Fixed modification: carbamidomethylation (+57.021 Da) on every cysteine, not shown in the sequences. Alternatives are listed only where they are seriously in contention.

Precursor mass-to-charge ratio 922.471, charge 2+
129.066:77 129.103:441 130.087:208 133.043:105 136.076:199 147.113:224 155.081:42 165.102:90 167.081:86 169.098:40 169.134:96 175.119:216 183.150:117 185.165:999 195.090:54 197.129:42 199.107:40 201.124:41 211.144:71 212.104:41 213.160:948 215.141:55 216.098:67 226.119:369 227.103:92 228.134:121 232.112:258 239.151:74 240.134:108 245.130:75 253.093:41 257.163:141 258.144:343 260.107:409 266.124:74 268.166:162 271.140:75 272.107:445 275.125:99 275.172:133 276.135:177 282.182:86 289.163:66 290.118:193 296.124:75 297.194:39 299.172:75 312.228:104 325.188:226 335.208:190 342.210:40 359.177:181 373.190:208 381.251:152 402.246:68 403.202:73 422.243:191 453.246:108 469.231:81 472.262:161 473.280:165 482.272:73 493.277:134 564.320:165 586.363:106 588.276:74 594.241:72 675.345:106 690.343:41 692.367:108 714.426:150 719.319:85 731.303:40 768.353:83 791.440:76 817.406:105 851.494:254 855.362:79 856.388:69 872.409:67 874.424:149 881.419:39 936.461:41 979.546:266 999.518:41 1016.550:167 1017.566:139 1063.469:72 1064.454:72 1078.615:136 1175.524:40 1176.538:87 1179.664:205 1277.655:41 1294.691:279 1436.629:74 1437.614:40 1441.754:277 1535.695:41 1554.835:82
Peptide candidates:
1) ASMLFDTVQHQLALNR	99%
PTMs: none
Monoisotopic mass: 1842.9411 Da
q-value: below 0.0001
Source protein: Microtubule associated protein 1B (MAP1B, A0ABI7Y8G7)
Residues: 1836-1851
Species: Felis catus
Neutral mass: 1842.927 Da
Order taken from the database: A1-M3
Ion assignments: y1 175.119, b3-H2O 272.107, y2 289.163, b3 290.118, int(ALN) 299.172, y3 402.246, b4 403.202, y4 473.280, y5 586.363, y6 714.426, y7 851.494, y8 979.546, y9 1078.615, y10 1179.664, y11-NH3 1277.655, y11 1294.691, y12 1441.754, y13 1554.835

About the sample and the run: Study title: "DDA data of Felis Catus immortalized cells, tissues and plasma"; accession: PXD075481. Sample: Felis catus. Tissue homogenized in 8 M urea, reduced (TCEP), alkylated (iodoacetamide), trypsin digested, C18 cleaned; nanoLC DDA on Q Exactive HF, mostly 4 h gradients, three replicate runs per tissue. Sample conditions: material: brain tissue; health: healthy. Peptides were produced with trypsin as the protease. MS/MS on Q Exactive HF, fragmentation by HCD.